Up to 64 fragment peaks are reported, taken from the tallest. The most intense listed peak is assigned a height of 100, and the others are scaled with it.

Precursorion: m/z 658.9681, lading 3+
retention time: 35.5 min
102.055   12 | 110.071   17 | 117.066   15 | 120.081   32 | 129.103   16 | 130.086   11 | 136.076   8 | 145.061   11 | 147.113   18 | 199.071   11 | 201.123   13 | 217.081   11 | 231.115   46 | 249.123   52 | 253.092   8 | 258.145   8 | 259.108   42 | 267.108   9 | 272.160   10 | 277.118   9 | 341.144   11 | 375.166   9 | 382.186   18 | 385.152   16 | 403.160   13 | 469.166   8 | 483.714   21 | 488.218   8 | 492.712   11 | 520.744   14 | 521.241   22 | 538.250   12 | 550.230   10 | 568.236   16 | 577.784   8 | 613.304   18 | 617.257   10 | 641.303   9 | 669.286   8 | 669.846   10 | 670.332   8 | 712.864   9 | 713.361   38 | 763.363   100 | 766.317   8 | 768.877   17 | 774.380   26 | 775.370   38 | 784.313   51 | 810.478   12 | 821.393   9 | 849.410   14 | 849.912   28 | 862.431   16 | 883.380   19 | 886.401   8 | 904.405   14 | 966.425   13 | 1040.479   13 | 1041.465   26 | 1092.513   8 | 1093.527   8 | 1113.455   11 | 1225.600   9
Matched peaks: 147.113 (y1), 538.250 (y4), 763.363 (y6), 382.186 (y6^2), 862.431 (y7), 1092.513 (y9), 253.092 (b2), 469.166 (b4), 568.236 (b5), 669.286 (b6), 784.313 (b7), 883.380 (b8), 492.712 (b9^2), 1113.455 (b10), 129.103 (y1-H2O), 130.086 (y1-NH3), 258.145 (y2-H2O), 550.230 (b5-H2O), 966.425 (b9-H2O), 483.714 (b9-H2O^2), 341.144 (internal PQD), 488.218 (internal PQDF), 617.257 (internal PQDFE), 102.055 (Imm-E), 110.071 (Imm-H), 120.081 (Imm-F)
Sequence: HDESVTDVTEVPQDFEK (confident)
Modifications: none
Chemical formula: C84H127N21O34
Mass error: -1.5 ppm
Bond coverage: 11 of 16
Precursor neutral mass: 1973.882 Da

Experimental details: The sample: run type: standard. Fragmentation used: HCD. These are synthetic peptides, not a digest.